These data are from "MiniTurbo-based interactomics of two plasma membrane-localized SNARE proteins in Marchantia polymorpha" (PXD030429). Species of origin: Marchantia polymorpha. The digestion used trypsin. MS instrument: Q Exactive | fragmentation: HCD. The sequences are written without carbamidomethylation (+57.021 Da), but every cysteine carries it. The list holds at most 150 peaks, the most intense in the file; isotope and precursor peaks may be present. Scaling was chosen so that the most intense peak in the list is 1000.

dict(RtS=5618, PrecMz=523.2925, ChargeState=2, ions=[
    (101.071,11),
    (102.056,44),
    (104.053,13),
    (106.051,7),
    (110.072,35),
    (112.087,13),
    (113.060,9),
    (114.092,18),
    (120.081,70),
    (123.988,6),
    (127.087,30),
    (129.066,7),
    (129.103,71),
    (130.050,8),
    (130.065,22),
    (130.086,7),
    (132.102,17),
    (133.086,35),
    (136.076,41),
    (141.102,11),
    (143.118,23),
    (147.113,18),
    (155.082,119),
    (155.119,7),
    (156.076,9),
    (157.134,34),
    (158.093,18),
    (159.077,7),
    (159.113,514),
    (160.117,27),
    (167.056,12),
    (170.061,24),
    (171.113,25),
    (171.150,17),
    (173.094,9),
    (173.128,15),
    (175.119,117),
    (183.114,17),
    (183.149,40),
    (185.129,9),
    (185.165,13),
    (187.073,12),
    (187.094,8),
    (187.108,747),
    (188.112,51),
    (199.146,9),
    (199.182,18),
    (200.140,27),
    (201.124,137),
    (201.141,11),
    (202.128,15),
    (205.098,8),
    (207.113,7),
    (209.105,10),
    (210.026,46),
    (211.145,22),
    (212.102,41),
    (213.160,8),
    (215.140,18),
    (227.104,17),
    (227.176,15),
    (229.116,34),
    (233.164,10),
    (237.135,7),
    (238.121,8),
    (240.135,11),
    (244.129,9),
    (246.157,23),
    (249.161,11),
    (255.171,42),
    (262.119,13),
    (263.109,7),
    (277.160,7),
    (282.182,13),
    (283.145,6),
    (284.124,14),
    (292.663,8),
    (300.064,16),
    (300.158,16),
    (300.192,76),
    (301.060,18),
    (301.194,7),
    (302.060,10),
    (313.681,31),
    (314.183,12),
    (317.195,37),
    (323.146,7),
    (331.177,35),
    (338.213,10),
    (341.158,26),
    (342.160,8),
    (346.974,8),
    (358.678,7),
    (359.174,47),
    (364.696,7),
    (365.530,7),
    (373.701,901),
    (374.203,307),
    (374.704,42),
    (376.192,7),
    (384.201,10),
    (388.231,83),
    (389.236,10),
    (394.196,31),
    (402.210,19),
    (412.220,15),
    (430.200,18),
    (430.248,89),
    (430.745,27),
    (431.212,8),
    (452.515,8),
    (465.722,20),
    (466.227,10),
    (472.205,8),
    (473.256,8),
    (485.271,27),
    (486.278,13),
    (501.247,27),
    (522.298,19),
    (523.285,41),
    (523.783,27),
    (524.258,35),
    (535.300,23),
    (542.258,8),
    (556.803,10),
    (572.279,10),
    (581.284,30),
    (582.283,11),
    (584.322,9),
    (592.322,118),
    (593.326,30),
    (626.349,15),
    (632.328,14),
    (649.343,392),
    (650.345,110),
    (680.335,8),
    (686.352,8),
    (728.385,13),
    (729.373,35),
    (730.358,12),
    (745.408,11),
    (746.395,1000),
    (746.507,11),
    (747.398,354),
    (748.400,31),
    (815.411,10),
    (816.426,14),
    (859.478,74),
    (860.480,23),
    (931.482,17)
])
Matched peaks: y(1) (175.119), y(2) (246.157), y(3) (317.195), y(4) (388.231), y(5) (535.300), y(6) (592.322), y(7) (649.343), y(8) (746.395), y(8)^2+ (373.701), y(9) (859.478), y(9)^2+ (430.248), b(2) (187.108), b(3) (300.192), y(1)-NH3 (158.093), y(8)-NH3 (729.373), b(3)-H2O (282.182), a(2) (159.113), internal PG-CO (127.087), internal PG (155.082), internal LP-CO (183.149), internal VL-CO (185.165), internal GF (205.098), internal LP (211.145), internal PGG (212.102), internal VL (213.160), internal GGF (262.119), internal PGGF (359.174), internal PGGFAA (501.247), R-NH3 immonium (112.087), F immonium (120.081), a(2) isotope (160.117), b(2) isotope (188.112), b(3) isotope (301.194), y(8)^2+ isotope (374.203), y(8)^2+ 2nd isotope (374.704), y(4) isotope (389.236), y(6) isotope (593.326), y(7) isotope (650.345), y(8) isotope (747.398), y(8) 2nd isotope (748.400), y(9) isotope (860.480)
Putative IDs:
  SVLPGGFAAAR (very high)
Error: -1.1 ppm
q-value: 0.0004
Source protein: Small ribosomal subunit protein uS9c (AXG93_4012s1340, A0A176VLC2)
Protein's organism: Marchantia polymorpha
Stretches of unproven order: S1-V2